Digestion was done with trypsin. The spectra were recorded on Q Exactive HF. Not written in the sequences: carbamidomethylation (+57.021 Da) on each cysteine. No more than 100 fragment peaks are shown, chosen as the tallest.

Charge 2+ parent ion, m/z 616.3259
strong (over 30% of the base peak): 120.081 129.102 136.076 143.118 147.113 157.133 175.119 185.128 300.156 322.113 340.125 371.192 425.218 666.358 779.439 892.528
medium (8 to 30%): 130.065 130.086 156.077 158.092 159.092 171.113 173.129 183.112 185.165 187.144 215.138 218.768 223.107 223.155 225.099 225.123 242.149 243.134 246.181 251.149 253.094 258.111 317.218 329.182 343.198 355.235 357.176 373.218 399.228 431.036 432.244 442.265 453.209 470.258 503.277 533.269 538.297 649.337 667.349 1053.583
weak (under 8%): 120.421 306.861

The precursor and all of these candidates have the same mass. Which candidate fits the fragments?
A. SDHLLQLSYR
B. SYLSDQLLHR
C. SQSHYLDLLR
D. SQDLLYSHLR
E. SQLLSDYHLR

A fits best. Matching b and y ions: 8 for A, 1 for B, 1 for C, 1 for D and 3 for E.

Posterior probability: 0.99
Assignments:
m/z 136.08: imm(Y)
m/z 158.09: y(1)-NH3
m/z 175.12: y(1)
m/z 322.11: b(3)-H2O
m/z 329.18: internal-QLS
m/z 340.13: b(3)
m/z 355.24: internal-LLQ
m/z 425.22: y(3)
m/z 442.27: internal-LQLS
m/z 453.21: b(4)
m/z 538.30: y(4)
m/z 649.34: y(5)-NH3
m/z 666.36: y(5)
m/z 779.44: y(6)
m/z 892.53: y(7)